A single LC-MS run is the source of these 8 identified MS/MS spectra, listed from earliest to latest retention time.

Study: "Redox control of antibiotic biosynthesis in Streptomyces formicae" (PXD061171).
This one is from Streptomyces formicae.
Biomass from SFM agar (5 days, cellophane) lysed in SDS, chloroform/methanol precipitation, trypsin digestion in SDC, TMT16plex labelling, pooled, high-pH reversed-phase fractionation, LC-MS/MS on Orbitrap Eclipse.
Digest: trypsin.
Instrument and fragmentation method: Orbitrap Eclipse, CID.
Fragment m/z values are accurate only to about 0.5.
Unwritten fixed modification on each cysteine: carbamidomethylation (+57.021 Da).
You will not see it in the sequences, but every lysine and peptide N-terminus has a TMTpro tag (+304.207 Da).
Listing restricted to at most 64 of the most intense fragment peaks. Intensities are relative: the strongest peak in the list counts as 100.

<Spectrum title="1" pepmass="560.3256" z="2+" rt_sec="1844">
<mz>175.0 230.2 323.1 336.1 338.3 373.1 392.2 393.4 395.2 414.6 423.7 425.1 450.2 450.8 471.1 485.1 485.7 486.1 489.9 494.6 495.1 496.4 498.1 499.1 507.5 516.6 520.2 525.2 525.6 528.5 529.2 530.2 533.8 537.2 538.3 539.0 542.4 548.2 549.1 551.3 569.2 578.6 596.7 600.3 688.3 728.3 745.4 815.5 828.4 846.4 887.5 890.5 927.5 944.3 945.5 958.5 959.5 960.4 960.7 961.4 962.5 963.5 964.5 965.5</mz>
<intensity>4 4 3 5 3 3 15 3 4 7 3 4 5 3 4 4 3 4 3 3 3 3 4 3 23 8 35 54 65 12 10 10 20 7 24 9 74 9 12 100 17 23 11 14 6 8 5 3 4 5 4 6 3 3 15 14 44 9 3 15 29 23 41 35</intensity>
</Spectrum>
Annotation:
* 175.0 = y1 +R
* 728.3 = y7
* 392.2 = b1 +S
* 520.2 = b2 +Q
* 688.3 = b4 +PA
* 745.4 = b5 +G
* 846.4 = b6 +T
* 945.5 = b7 +V
* 828.4 = b6-H2O
* 927.5 = b7-H2O
* 600.3 = y6 or b3-NH3
* 551.3 = prec-H2O(2+)
Candidate: SQPAGTVR
Estimated probability: 99%
Mods: only the fixed ones | Backbone bonds with an ion: 6 of 7 | Protein match: Septum formation-related domain-containing protein (KY5_0553c, A0A291Q1F0) | Taxon: Streptomyces formicae | Neutral mass: 1118.637 Da

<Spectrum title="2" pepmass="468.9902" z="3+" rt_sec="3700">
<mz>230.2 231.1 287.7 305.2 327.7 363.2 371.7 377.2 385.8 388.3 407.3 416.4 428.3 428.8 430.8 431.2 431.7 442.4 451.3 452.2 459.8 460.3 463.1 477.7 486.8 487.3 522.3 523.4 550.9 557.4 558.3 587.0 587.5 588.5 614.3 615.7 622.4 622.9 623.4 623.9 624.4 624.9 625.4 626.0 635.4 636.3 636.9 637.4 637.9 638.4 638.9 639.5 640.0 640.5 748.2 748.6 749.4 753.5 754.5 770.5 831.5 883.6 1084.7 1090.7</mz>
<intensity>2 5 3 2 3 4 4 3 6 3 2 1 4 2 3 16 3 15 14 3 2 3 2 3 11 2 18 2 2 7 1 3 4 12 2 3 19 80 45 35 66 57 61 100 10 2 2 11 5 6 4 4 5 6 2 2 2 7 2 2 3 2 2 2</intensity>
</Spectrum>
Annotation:
* 451.3 = y1 +K
* 522.3 = y2 +A
* 635.4 = y3 +I
* 831.5 = y5 +PV
* 231.1 = b1(2+) +R
* 287.7 = b2(2+) +L
* 770.5 = b4 +PV
* 385.8 = b4(2+)
* 883.6 = b5 +I
* 442.4 = b5(2+)
* 477.7 = b6(2+) +A
* 557.4 = b2-NH3
* 753.5 = b4-NH3
* 452.2 = y1 13C
* 523.4 = y2 13C
* 558.3 = b2-NH3 13C
* 636.3 = y3 13C
* 754.5 = b4-NH3 13C
Candidate: RLPVIAK
Estimated probability: 90%
Mods: only the fixed ones | Backbone bonds with an ion: 5 of 6 | Neutral mass: 1403.949 Da

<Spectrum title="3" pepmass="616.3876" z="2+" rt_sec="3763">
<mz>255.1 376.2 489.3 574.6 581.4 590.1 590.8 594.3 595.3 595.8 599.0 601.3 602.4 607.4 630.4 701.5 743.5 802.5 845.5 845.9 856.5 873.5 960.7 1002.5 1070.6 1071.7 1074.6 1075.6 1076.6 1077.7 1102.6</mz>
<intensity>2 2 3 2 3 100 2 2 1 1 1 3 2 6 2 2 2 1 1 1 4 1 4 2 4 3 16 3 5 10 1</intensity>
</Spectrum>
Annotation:
* 630.4 = y6
* 856.5 = y8 +LI
* 376.2 = b1 +A
* 489.3 = b2 +L
* 602.4 = b3 +I
* 701.5 = b4 +V
* 802.5 = b5 +T
* 960.7 = b7 +AS
* 607.4 = prec-H2O(2+)
Candidate: ALIVTASPR
Estimated probability: 90%
Mods: only the fixed ones | Backbone bonds with an ion: 6 of 8 | Protein match: Phage integrase family protein (KY5_2584, A0A291Q7M3) | Taxon: Streptomyces formicae | Neutral mass: 1230.761 Da

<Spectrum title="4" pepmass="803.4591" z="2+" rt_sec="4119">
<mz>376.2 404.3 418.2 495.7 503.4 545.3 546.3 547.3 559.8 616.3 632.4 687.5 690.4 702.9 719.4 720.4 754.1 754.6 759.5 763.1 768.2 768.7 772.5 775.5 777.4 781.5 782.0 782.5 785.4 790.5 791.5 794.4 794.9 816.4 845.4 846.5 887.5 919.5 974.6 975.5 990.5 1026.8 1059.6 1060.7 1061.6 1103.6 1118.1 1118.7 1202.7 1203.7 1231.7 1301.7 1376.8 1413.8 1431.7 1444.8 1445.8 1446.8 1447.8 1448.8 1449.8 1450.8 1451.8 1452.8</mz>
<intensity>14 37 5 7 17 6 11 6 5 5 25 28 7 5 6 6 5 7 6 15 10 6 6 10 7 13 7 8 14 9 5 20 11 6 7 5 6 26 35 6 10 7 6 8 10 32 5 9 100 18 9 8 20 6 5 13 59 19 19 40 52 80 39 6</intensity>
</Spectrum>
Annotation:
* 545.3 = y5
* 616.3 = y6 +A
* 687.5 = y7 +A
* 816.4 = y8 +E
* 887.5 = y9 +A
* 974.6 = y10 +S
* 1103.6 = y11 +E
* 1202.7 = y12 +V
* 404.3 = b1 +V
* 503.4 = b2 +V
* 632.4 = b3 +E
* 719.4 = b4 +S
* 790.5 = b5 +A
* 919.5 = b6 +E
* 990.5 = b7 +A
* 1061.6 = b8 +A
* 1118.7 = b9 +G
* 1231.7 = b10 +L
* 772.5 = b5-H2O
* 1413.8 = b12-H2O
* 376.2 = a1
* 794.4 = prec-H2O(2+)
* 791.5 = b5 13C
* 975.5 = y10 13C
* 1203.7 = y12 13C
Candidate: VVESAEAAGLTVR
Estimated probability: 99%
Mods: only the fixed ones | Backbone bonds with an ion: 10 of 12 | Protein match: NAD(P)-binding domain-containing protein (KY5_6352c, A0A291QHT2) | Taxon: Streptomyces formicae | Neutral mass: 1604.904 Da

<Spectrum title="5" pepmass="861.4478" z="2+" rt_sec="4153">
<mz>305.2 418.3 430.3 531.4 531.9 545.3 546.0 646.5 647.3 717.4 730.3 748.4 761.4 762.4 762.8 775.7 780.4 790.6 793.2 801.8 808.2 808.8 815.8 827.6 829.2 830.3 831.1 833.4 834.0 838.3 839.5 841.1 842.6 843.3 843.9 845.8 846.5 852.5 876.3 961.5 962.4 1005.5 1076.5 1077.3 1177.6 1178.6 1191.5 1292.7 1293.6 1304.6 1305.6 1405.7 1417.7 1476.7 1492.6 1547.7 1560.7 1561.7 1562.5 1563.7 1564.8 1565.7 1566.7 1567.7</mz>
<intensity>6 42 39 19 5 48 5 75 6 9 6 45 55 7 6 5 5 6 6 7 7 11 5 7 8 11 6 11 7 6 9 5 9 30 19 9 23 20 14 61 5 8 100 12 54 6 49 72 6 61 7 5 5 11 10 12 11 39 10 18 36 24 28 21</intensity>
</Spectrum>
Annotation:
* 430.3 = y4
* 545.3 = y5 +D
* 761.4 = y7 +TD
* 876.3 = y8 +D
* 1005.5 = y9 +E
* 1076.5 = y10 +A
* 1191.5 = y11 +D
* 1304.6 = y12 +I
* 418.3 = b1 +L
* 531.4 = b2 +I
* 646.5 = b3 +D
* 717.4 = b4 +A
* 846.5 = b5 +E
* 961.5 = b6 +D
* 1177.6 = b8 +TD
* 1292.7 = b9 +D
* 1405.7 = b10 +L
* 1476.7 = b11 +A
* 1547.7 = b12 +A
* 852.5 = prec-H2O(2+)
* 647.3 = b3 13C
* 762.4 = y7 13C
* 962.4 = b6 13C
* 1077.3 = y10 13C
* 1178.6 = b8 13C
* 1293.6 = b9 13C
* 1305.6 = y12 13C
Candidate: LIDAEDTDDLAAR
Estimated probability: 99%
Mods: only the fixed ones | Backbone bonds with an ion: 11 of 12 | Protein match: Phosphomannomutase (KY5_5049c, A0A291QEX6) | Taxon: Streptomyces formicae | Neutral mass: 1720.881 Da

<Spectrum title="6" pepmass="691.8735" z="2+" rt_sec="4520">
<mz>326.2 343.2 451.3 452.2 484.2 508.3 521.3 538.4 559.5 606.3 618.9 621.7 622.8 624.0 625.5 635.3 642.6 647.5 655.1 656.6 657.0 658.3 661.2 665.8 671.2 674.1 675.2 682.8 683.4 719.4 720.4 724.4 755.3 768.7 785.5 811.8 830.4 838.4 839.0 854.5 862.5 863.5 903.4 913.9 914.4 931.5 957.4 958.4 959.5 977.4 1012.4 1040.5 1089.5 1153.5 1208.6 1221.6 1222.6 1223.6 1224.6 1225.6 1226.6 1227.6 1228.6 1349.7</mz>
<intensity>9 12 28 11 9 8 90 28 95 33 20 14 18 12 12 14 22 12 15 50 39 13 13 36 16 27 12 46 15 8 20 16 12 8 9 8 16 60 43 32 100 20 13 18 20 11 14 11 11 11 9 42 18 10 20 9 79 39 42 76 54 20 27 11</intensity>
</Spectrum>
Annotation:
* 343.2 = y3 +PAR
* 862.5 = y7
* 977.4 = y8 +D
* 521.3 = b2 +TD
* 755.3 = b4 +FS
* 854.5 = b5 +V
* 1040.5 = b6 +W
* 1208.6 = b8 +PA
* 326.2 = y3-NH3
* 682.8 = prec-H2O(2+)
* 863.5 = y7 13C
Candidate: TDFSVWPAR
Estimated probability: 99%
Mods: only the fixed ones | Backbone bonds with an ion: 6 of 8 | Neutral mass: 1381.732 Da

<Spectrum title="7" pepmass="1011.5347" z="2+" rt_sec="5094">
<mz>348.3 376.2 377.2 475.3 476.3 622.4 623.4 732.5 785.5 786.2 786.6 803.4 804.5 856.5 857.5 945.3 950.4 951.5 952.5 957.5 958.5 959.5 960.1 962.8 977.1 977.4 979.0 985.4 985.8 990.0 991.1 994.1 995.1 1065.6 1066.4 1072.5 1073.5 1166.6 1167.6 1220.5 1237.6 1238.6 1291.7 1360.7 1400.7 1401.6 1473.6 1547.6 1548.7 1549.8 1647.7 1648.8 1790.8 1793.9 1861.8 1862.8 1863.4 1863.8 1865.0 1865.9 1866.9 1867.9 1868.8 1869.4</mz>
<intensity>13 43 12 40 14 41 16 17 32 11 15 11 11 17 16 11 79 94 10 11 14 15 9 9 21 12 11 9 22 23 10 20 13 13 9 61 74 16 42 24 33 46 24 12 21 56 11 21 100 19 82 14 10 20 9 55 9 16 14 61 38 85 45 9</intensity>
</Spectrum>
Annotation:
* 732.5 = y6
* 803.4 = y7 +A
* 950.4 = y8 +F
* 1065.6 = y9 +D
* 1166.6 = y10 +T
* 1237.6 = y11 +A
* 1400.7 = y12 +Y
* 1547.6 = y13 +F
* 376.2 = b1 +A
* 475.3 = b2 +V
* 622.4 = b3 +F
* 785.5 = b4 +Y
* 856.5 = b5 +A
* 957.5 = b6 +T
* 1072.5 = b7 +D
* 1220.5 = y11-NH3
* 348.3 = a1
* 377.2 = b1 13C
* 476.3 = b2 13C
* 623.4 = b3 13C
* 1066.4 = y9 13C
Candidate: AVFYATDFASLQQTR
Estimated probability: 99%
Mods: only the fixed ones | Backbone bonds with an ion: 9 of 14 | Protein match: Oligopeptide ABC transporter, periplasmic oligopeptide-binding protein OppA (KY5_5630, A0A291QGG7) | Taxon: Streptomyces formicae | Neutral mass: 2021.055 Da

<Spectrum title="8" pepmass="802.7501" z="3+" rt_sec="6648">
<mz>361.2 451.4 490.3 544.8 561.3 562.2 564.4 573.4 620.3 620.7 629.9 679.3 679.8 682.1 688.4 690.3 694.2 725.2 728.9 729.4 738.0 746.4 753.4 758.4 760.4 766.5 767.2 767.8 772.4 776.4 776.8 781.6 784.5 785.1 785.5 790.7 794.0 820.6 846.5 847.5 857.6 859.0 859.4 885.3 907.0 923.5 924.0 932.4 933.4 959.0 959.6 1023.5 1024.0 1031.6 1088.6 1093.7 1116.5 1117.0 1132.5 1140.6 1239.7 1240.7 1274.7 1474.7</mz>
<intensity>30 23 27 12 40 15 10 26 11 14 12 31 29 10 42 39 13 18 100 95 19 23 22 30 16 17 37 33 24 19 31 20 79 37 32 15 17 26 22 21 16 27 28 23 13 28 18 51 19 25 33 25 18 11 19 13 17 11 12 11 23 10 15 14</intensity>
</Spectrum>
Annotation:
* 361.2 = y2 +WR
* 490.3 = y3 +E
* 561.3 = y4 +A
* 690.3 = y5 +E
* 932.4 = y7 +EI
* 1031.6 = y8 +V
* 1132.5 = y9 +T
* 846.5 = b5
* 959.6 = b6 +L
* 1088.6 = b7 +E
* 1274.7 = b9 +GE
* 688.4 = b10(2+) +T
* 1474.7 = b11 +V
* 738.0 = b11(2+)
* 859.0 = b13(2+) +EI
* 923.5 = b14(2+) +E
* 959.0 = b15(2+) +A
* 1023.5 = b16(2+) +E
* 1116.5 = b17(2+) +W
* 679.3 = b10-H2O(2+)
* 728.9 = b11-H2O(2+)
* 562.2 = y4 13C
* 933.4 = y7 13C
Candidate: DLVDVLEGETVEIEAEWR
Estimated probability: 99%
Mods: only the fixed ones | Backbone bonds with an ion: 11 of 17 | Protein match: Xanthine dehydrogenase, molybdenum binding subunit (KY5_6397, A0A291QIZ5) | Taxon: Streptomyces formicae | Neutral mass: 2405.228 Da